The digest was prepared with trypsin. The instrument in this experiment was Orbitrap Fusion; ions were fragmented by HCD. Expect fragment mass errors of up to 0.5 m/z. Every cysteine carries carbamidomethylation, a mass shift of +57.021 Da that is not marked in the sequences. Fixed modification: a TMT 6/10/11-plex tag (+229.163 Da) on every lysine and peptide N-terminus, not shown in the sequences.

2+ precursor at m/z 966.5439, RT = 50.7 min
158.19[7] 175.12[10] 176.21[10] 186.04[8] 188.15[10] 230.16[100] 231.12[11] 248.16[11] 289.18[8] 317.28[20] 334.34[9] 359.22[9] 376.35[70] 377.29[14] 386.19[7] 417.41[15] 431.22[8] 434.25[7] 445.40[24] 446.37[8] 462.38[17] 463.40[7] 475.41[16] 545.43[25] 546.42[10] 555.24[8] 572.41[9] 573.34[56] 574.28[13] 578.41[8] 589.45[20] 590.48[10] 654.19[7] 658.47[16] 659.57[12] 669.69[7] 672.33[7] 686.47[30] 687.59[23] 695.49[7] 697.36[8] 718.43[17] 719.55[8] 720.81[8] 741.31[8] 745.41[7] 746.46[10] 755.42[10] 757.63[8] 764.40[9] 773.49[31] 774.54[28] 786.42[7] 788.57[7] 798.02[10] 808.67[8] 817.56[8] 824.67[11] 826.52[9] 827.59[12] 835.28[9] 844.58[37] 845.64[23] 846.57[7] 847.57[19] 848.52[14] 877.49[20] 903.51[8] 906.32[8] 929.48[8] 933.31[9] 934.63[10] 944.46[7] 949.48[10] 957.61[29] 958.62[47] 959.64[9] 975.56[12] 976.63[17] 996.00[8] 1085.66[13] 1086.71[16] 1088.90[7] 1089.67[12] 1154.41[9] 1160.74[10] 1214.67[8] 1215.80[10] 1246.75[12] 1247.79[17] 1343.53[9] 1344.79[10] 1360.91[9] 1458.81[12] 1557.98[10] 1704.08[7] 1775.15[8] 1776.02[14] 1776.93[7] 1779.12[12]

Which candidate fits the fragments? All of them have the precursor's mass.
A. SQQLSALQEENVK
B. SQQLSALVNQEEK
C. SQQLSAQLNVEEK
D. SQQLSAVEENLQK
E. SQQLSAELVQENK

A, i.e. SQQLSALQEENVK.

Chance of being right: 99%
Explained peaks:
a1: 289.18
b1: 317.28
y1: 376.35
y1 isotope: 377.29
a2: 417.41
b2: 445.40
b2 isotope: 446.37
y2: 475.41
a3: 545.43
y3-NH3: 572.41
b3: 573.34
b3 isotope: 574.28
y3: 589.45
a4: 658.47
b4: 686.47
y4: 718.43
y4 isotope: 719.55
a5: 745.41
b5-H2O: 755.42
b5: 773.49
y12^2: 808.67
b6-H2O: 826.52
b6-NH3: 827.59
b6: 844.58
b6 isotope: 845.64
y5: 847.57
y6: 975.56
b8: 1085.66
b9: 1214.67
y9: 1246.75